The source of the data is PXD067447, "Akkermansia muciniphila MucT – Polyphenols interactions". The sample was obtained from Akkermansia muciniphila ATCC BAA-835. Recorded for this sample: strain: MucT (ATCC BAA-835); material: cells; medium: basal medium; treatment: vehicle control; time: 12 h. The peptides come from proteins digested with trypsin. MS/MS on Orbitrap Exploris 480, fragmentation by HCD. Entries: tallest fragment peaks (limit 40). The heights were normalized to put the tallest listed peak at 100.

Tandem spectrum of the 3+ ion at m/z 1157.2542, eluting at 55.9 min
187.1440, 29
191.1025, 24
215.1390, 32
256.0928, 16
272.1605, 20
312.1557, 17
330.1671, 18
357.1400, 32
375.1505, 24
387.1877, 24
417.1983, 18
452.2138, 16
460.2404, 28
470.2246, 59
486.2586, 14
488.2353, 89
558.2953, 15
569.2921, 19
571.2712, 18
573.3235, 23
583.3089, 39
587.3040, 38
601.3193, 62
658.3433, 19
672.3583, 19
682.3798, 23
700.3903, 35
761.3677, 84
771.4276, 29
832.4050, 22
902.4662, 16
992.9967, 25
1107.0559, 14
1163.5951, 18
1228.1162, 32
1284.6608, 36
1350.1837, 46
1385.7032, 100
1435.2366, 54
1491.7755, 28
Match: LTDSALVAMIEIIDLPREAAEKEEAPATTEATA
Reliability: strong
Modifications: none
Error: -4.0 ppm
Bonds covered: 15 of 32
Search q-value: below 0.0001
Protein match: Large ribosomal subunit protein bL17 (rplQ, B2UL54)
Taxon: Akkermansia muciniphila
Measured neutral mass: 3468.741 Da
Order taken from the database: L1-T2, I13-D14, L15-E24, P26-A31, T32-A33
Fragment ions: 187.1440 is a2 | 191.1025 is y2 | 215.1390 is b2 | 272.1605 is SAL internal | 312.1557 is b3-H2O | 330.1671 is b3 | 375.1505 is TDSA internal | 387.1877 is EKE internal | 417.1983 is b4 | 460.2404 is a5 | 470.2246 is b5-H2O | 488.2353 is b5 | 571.2712 is PATTEA internal | 573.3235 is a6 | 583.3089 is b6-H2O | 601.3193 is b6 | 682.3798 is b7-H2O | 700.3903 is b7 | 761.3677 is y8 | 771.4276 is b8 | 832.4050 is y9 | 902.4662 is b9 | 992.9967 is y19^2 | 1107.0559 is y21^2 | 1163.5951 is y22^2 | 1228.1162 is y23^2 | 1284.6608 is y24^2 | 1350.1837 is y25^2 | 1385.7032 is y26^2 | 1435.2366 is y27^2 | 1491.7755 is y28^2